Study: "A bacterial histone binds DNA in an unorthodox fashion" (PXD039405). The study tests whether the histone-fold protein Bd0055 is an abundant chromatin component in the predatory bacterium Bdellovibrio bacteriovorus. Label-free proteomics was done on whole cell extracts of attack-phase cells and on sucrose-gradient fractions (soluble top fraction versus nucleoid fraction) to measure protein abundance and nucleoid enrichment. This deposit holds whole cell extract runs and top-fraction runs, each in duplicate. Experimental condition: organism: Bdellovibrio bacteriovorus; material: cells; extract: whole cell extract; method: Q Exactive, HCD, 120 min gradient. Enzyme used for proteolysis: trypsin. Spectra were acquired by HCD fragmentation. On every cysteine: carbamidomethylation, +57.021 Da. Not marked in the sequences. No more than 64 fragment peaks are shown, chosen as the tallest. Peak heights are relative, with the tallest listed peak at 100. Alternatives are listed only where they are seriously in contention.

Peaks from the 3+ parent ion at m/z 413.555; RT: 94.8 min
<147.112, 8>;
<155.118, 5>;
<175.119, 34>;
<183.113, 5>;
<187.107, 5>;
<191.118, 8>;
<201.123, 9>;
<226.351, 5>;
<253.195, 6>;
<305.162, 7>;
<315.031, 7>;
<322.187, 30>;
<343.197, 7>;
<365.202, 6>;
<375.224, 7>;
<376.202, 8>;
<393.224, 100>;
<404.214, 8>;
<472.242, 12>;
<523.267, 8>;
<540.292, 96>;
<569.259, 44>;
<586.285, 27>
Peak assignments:
175.119	y1
322.187	y2
393.224	y3
540.292	y4
343.197	b3
472.242	b4
586.285	b5
305.162	y2-NH3
523.267	y4-NH3
569.259	b5-NH3
Best match: KDVENIFAFR (confidence 99%)
Matched intensity: 81%
Bonds covered: 7 of 9
Precursor neutral mass: 1237.643 Da